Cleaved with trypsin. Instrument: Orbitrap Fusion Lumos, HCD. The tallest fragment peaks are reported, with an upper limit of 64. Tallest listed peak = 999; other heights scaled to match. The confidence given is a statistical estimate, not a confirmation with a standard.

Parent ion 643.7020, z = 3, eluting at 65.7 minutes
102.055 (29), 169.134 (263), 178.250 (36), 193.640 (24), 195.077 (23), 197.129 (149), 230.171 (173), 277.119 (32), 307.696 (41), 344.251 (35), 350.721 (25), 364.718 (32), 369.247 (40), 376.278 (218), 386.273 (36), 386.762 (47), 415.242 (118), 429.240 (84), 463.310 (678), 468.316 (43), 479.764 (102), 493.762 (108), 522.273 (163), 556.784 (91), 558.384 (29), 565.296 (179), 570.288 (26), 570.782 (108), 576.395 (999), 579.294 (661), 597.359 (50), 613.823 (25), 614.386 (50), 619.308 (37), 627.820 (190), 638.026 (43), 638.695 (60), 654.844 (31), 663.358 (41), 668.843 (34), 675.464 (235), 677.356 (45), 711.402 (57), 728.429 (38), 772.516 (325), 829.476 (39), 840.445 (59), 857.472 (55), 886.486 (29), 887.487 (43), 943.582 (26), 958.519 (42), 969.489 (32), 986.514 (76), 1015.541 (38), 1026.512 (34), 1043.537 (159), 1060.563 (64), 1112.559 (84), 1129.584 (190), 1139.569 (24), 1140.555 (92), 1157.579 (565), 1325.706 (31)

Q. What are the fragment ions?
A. y1 at 376.278 | y2 at 463.310 | y3 at 576.395 | y4 at 675.464 | y5 at 772.516 | y5^2 at 386.762 | y7 at 943.582 | b1 at 386.273 | b1^2 at 193.640 | b3 at 614.386 | b3^2 at 307.696 | b4 at 728.429 | b4^2 at 364.718 | b5 at 857.472 | b5^2 at 429.240 | b6 at 986.514 | b6^2 at 493.762 | b7 at 1043.537 | b7^2 at 522.273 | b8 at 1157.579 | b8^2 at 579.294 | b9^2 at 627.820 | b10^2 at 677.356 | y3-H2O at 558.384 | b2-NH3 at 468.316 | b3-NH3 at 597.359 | b4-NH3 at 711.402 | b5-NH3 at 840.445 | b6-NH3 at 969.489 | b7-NH3 at 1026.512 | b8-H2O at 1139.569 | b8-NH3 at 1140.555 | b8-H2O^2 at 570.288 | b8-NH3^2 at 570.782 | b9-NH3^2 at 619.308 | b10-NH3^2 at 668.843 | a5 at 829.476 | a6 at 958.519 | a7 at 1015.541 | a8 at 1129.584 | parent-NH3^3 at 638.026 | internal-PV-CO at 169.134 | internal-PV at 197.129 | imm E at 102.055 | tag ion at 230.171

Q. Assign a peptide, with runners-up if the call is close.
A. [TMT6plex]-RVENEEGNPVLSK[TMT6plex]
Certainty: 0.99
Other possibilities: none

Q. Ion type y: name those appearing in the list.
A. y1, y2, y3, y4, y5 and y7.